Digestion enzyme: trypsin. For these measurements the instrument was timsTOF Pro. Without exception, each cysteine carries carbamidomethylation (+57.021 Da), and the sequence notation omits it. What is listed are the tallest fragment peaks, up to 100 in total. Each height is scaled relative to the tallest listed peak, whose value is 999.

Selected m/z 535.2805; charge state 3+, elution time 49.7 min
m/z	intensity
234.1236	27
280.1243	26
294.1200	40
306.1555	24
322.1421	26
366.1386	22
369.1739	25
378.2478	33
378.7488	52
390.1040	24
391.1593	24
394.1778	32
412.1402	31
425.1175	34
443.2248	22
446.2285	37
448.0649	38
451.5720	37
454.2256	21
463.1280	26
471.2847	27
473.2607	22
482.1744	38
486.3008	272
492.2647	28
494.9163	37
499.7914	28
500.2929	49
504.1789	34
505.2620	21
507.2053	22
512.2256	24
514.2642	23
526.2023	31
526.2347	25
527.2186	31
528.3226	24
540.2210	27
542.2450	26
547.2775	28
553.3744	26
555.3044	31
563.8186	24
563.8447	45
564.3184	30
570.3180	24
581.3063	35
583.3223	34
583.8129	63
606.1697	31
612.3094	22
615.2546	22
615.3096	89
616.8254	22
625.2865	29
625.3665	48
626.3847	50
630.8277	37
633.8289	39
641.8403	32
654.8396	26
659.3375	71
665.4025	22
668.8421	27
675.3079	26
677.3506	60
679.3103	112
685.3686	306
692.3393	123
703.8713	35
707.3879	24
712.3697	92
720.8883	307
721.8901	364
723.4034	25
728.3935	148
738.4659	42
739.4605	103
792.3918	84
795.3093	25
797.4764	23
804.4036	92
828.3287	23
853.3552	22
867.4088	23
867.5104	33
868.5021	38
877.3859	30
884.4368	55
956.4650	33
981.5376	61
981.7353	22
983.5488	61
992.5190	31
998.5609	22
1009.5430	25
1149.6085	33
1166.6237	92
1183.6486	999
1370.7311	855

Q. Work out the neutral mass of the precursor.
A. Take the m/z, subtract 1.00728, multiply what remains by 3, and you get 1602.820 Da.

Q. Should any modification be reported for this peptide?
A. No, there is none to report.

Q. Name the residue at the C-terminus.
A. Residue: arginine (R).

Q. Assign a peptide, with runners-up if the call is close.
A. YAWGQNELRPLTR
Confidence: near certain
Alternative assignments: none in contention

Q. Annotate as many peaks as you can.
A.
- 486.3008: y4
- 378.2478: y6++
- 998.5609: y8
- 499.7914: y8++
- 563.8186: y9++
- 1183.6486: y10
- 685.3686: y11++
- 720.8883: y12++
- 738.4659: y6-NH3
- 867.5104: y7-NH3
- 981.5376: y8-NH3
- 555.3044: y9-NH3++
- 1166.6237: y10-NH3
- 583.3223: y10-H2O++
- 583.8129: y10-NH3++
- 712.3697: y12-NH3++
- 564.3184: y9++ isotope

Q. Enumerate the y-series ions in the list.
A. y4, y6, y8, y9, y10, y11 and y12.